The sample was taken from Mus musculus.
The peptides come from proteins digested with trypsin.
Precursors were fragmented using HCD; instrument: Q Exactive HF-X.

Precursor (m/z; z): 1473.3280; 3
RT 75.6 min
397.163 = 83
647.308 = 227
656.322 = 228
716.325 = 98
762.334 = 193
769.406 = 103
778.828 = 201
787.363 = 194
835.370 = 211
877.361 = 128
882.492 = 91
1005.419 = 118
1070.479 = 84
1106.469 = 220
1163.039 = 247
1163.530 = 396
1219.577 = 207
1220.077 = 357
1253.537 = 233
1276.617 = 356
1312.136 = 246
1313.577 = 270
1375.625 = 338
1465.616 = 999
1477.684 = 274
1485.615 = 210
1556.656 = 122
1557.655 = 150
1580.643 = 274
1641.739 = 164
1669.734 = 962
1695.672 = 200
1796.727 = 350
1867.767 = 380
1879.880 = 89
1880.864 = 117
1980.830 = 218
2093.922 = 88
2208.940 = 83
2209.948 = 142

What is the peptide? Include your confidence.
* MHQYRAPGEQDGDALPLGSSVDILATDDPDFTQDDQQDTR (prob. 99%)

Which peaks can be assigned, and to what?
[(397.163, "b3"), (647.308, "y5"), (716.325, "b5"), (762.334, "y6"), (778.828, "b14 2+"), (787.363, "b6"), (835.370, "b15 2+"), (877.361, "y7"), (1005.419, "y8"), (1070.479, "b9"), (1106.469, "y9"), (1163.039, "b22 2+"), (1219.577, "b23 2+"), (1220.077, "b23 2+ M+1"), (1253.537, "y10"), (1313.577, "b11"), (1465.616, "y12"), (1485.615, "b13"), (1556.656, "b14"), (1557.655, "b14 M+1"), (1580.643, "y13"), (1641.739, "a15"), (1669.734, "b15"), (1695.672, "y14"), (1796.727, "y15"), (1867.767, "y16"), (1879.880, "b17"), (1980.830, "y17"), (2093.922, "y18"), (2208.940, "y19"), (2209.948, "y19 M+1")]